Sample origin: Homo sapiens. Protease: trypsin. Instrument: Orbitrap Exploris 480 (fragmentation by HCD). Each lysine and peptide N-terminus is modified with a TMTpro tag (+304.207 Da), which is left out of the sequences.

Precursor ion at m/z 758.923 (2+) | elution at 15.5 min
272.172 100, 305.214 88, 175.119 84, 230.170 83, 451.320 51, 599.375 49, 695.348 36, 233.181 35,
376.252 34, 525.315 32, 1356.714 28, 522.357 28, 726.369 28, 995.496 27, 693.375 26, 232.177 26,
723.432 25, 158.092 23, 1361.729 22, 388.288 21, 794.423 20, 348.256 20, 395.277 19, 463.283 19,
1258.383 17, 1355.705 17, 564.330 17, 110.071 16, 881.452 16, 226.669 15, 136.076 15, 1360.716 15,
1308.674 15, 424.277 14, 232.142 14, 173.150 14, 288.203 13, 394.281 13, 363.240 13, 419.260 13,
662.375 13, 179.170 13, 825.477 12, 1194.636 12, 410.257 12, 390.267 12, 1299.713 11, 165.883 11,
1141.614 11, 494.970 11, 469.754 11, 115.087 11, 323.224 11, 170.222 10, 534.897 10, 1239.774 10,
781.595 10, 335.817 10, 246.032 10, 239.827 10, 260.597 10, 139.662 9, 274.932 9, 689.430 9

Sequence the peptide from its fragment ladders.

Since the precursor at m/z 758.923 has charge 2+, its neutral mass is 1515.831 Da.

From the C-terminus, the y series, with water plus one proton (19.018) as its origin:
y1 451.320: +432.302 = K(+304.21)
y2 522.357: +71.037 = A
y4 723.432: +201.075 = possibly N + S
From the last y ion up to MH+: 793.41 = a gap (residues unknown)

Reading from the N-terminal end, the b series starts at a proton (1.007):
b1 376.252: +375.245 = A with the terminal +304.21
b2 463.283: +87.031 = S
b3 564.330: +101.047 = T
b4 693.375: +129.045 = E
b5 794.423: +101.048 = T
b6 881.452: +87.029 = S
b7 995.496: +114.044 = N
From the end of the b ladder to the whole peptide (MH+, less water): 503.33 = possibly A + K(+304.21)

The peptide ASTETSNAK is the match, with a theoretical mass of 1515.839 Da.

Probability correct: 0.99
Marked peaks: 451.320 is y1; 522.357 is y2; 723.432 is y4; 376.252 is b1; 463.283 is b2; 564.330 is b3; 693.375 is b4; 794.423 is b5; 881.452 is b6; 995.496 is b7; 348.256 is a1; 305.214 is intact tag